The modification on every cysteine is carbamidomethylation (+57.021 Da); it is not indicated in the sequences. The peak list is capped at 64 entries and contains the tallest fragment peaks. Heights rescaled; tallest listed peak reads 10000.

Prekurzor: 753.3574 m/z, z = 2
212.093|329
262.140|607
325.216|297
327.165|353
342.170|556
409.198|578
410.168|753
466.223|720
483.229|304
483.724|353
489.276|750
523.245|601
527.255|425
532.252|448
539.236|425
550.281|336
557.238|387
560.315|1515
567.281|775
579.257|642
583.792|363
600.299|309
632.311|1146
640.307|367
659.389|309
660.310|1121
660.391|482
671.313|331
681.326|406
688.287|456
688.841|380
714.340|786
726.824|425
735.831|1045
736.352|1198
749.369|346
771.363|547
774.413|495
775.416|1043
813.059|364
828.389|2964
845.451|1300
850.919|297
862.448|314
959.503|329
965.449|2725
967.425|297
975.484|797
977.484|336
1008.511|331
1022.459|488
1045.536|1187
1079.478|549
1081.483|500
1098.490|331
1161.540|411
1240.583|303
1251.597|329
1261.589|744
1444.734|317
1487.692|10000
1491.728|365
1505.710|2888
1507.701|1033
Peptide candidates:
1. EPNSLHGGFTGFDK, probability 99%
Modified residues: none
Elemental formula: C67H96N18O22
Error: +3.7 ppm
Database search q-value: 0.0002
Protein: Galactose mutarotase (Galm, Q8K157)
Location: 102-115
Species: Mus musculus
Neutral mass: 1504.700 Da
Peaks accounted for:
262.140: y2
410.168: b4-H2O
466.223: y4
483.229: y9++
523.245: b5-H2O
567.281: y5
640.307: y12++
660.310: b6-H2O
688.841: y13++
714.340: y6
771.363: y7
828.389: y8
965.449: y9
1022.459: b10-H2O
1079.478: b11-H2O
1261.589: y12-H2O
1505.710: p

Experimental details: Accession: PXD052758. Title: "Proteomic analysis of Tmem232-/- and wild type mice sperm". The material is from Mus musculus. Sample conditions: material: sperm from caudal epididymis; time: 8 weeks old; multiplexed genotypes: Tmem232 knockout and wild type. Proteolysis: trypsin. Measured on timsTOF Pro. Where isotope peaks gave a fragment's charge, it was converted to its singly charged m/z.